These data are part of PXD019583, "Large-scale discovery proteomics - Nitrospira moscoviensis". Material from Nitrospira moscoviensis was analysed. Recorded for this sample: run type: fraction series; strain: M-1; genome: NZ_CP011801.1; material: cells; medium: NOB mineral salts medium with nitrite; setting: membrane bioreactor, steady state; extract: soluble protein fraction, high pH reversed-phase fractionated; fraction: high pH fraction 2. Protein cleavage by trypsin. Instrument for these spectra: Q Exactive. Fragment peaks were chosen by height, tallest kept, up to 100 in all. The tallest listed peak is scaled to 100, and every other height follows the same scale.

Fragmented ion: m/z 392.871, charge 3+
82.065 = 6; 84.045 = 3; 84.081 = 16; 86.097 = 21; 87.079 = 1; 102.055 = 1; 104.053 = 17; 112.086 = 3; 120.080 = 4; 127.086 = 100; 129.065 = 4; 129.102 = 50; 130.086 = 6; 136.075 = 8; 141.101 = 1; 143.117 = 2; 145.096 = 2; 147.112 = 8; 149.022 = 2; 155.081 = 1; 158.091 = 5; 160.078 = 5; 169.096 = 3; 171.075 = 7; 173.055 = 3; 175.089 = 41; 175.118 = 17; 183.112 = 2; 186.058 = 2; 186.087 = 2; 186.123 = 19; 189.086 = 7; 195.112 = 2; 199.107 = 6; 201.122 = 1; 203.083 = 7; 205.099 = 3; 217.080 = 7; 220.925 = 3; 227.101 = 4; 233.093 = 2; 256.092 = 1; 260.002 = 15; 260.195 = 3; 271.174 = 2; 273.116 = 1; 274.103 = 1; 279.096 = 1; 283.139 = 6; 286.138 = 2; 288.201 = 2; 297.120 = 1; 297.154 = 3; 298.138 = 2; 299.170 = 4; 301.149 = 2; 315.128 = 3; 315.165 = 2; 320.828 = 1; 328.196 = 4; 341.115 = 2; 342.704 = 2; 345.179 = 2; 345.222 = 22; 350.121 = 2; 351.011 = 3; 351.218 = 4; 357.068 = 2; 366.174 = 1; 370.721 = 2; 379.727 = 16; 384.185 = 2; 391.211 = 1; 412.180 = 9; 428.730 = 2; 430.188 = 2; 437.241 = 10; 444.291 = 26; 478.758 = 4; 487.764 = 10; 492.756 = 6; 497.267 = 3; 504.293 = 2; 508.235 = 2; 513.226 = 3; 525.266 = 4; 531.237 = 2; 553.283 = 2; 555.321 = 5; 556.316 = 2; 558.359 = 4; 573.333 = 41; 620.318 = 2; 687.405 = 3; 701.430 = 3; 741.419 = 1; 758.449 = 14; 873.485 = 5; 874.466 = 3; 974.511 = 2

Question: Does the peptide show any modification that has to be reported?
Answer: Yes - deamidation on N4.

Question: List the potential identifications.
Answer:
* AMTN(deam)GKEVGLR: 99%

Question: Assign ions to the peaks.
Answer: 84.045 = Imm-E-H2O, 84.081 = Imm-K-NH3, 86.097 = Imm-L/I, 102.055 = Imm-E, 104.053 = Imm-M, 112.086 = Imm-R-NH3, 158.091 = y1-NH3, 173.055 = int. N(deam)G, 175.089 = a2, 175.118 = y1, 186.123 = int. GK, 189.086 = int. TN(deam)-CO, 203.083 = b2, 205.099 = int. MT-CO, 217.080 = int. TN(deam), 233.093 = int. MT, 256.092 = int. TN(deam)G-H2O, 271.174 = y2-NH3, 274.103 = int. TN(deam)G, 286.138 = int. EVG, 288.201 = y2, 297.154 = int. GKE-H2O, 301.149 = int. N(deam)GK, 315.165 = int. GKE, 328.196 = y3-NH3, 342.704 = y6-NH3++, 345.222 = y3, 351.218 = y6++, 370.721 = y7-H2O++, 379.727 = y7++, 428.730 = y8-NH3++, 430.188 = int. N(deam)GKE, 437.241 = y8++, 444.291 = y4, 478.758 = y9-H2O++, 487.764 = y9++, 553.283 = y10++, 555.321 = y5-H2O, 573.333 = y5, 701.430 = y6, 741.419 = y7-NH3, 758.449 = y7

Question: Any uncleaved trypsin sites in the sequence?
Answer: Yes, 1; the enzyme did not cut after K6.

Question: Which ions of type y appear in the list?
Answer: y1, y2, y3, y4, y5, y6, y7, y8, y9 and y10.